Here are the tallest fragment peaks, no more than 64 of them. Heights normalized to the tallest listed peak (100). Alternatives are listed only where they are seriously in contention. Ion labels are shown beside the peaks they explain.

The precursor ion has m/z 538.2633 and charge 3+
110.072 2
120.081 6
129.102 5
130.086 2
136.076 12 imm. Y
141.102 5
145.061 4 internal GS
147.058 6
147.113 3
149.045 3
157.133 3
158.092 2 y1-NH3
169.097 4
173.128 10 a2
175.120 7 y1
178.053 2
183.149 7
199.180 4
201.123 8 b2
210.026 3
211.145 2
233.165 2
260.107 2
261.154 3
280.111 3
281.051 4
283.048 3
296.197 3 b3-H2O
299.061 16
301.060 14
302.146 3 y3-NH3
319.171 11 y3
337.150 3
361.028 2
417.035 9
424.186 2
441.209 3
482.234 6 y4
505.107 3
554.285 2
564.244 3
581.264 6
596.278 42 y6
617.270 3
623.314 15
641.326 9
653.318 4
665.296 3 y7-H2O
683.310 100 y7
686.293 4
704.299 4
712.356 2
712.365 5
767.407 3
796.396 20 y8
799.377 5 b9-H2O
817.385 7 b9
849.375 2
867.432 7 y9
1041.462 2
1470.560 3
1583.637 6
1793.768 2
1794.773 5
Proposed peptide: ISIGGGSC(pam)AISGGYGSR [moderate]
Neutral mass: 1611.768 Da

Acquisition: Sample organism: Mus musculus. Sample details: material: testis; genotype: Dnali1 knockout; treatment: anti-DNALI1 immunoprecipitation; extract: anti-DNALI1 immunoprecipitate; method: Orbitrap Fusion HCD DDA. The digest was prepared with trypsin. These are deconvoluted peaks, so an ion of higher charge, the precursor included, can appear at its 1+ m/z.